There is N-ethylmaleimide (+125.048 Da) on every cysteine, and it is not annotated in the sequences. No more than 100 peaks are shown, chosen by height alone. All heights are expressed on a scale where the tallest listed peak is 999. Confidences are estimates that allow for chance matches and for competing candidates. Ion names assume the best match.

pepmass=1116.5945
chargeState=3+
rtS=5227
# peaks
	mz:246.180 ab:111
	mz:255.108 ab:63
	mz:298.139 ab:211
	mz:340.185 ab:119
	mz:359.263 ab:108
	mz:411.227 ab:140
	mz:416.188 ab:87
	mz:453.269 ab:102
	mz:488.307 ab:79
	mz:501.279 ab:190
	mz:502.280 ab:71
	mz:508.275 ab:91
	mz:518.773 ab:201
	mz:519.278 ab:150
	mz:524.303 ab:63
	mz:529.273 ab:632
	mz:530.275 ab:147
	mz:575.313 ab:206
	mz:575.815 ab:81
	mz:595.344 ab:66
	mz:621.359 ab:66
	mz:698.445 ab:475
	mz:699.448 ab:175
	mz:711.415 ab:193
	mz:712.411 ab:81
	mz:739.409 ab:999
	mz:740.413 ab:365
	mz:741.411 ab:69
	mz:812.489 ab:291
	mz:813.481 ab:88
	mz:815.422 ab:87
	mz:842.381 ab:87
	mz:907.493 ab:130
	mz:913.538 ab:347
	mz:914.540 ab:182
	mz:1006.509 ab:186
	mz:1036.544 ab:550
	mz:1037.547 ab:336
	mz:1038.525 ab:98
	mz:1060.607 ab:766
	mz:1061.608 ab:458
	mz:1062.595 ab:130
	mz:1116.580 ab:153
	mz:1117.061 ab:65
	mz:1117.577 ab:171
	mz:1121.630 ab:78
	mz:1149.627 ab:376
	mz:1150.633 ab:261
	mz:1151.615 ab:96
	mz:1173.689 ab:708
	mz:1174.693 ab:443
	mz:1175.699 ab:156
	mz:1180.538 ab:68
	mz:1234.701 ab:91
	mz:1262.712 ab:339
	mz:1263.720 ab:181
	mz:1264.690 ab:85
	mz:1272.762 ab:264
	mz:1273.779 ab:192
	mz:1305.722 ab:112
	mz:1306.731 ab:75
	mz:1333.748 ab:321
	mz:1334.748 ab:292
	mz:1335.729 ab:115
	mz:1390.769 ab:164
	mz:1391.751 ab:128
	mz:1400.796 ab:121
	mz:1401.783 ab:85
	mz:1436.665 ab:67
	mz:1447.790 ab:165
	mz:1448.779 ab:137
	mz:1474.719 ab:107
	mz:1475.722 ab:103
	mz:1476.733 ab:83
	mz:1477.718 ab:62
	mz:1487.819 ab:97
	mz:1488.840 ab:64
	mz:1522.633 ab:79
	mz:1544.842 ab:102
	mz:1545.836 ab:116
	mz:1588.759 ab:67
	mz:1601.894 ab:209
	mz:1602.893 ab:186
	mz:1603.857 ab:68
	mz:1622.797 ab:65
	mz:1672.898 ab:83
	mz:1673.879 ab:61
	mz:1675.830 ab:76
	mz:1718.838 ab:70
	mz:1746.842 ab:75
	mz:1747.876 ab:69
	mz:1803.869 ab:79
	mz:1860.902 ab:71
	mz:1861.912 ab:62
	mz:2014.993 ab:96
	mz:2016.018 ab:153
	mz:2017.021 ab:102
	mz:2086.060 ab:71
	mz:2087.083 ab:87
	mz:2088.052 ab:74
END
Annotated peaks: 246.180: y2+ | 255.108: b2-NH3+ | 298.139: int(PAE) | 340.185: int(PLE) | 359.263: y3+ | 416.188: b4+ | 453.269: int(PLEI) | 488.307: y4+ | 501.279: a5+ | 502.280: a5+ isotope | 508.275: int(PLPAE) | 518.773: b10++ | 519.278: b10++ isotope | 529.273: b5+ | 530.275: b5+ isotope | 575.313: b11++ | 575.815: b11++ isotope | 595.344: int(PAEILA) | 621.359: int(PLPAEI) | 698.445: y6+ | 699.448: y6+ isotope | 711.415: a7+ | 739.409: b7+ | 740.413: b7+ isotope | 741.411: b7+ 2nd isotope | 812.489: y7+ | 907.493: b9+ | 913.538: y8+ | 914.540: y8+ isotope | 1036.544: b10+ | 1037.547: b10+ isotope | 1038.525: b21++ | 1060.607: y9+ | 1061.608: y9+ isotope | 1121.630: a11+ | 1149.627: b11+ | 1150.633: b11+ isotope | 1173.689: y10+ | 1174.693: y10+ isotope | 1175.699: y10+ 2nd isotope | 1262.712: b12+ | 1263.720: b12+ isotope | 1272.762: y11+ | 1333.748: b13+ | 1334.748: b13+ isotope | 1390.769: b14+ | 1400.796: y12+ | 1447.790: b15+ | 1487.819: y13+ | 1544.842: y14+ | 1545.836: y14+ isotope | 1601.894: y15+ | 1602.893: y15+ isotope | 1672.898: y16+ | 1675.830: b16+ | 1803.869: b18+ | 1860.902: b19+ | 1861.912: b19+ isotope | 2014.993: y19+ | 2086.060: y20+
Peptide candidates: {"RDGSIPLPAEILAGGCAGGSQVIFTNPLEIVK": "very strong"}
Modified residues: only the fixed ones
Formula: C149H243N39O46S
Neutral mass: 3346.762 Da
Stretches of unproven order: R1-S4, P6-L7, P8-A9, P27-L28, V31-K32

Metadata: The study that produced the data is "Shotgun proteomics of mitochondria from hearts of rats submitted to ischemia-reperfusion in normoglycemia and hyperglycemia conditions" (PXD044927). Species of origin: Rattus norvegicus. Protein cleavage by trypsin. The instrument in this experiment was Q Exactive HF.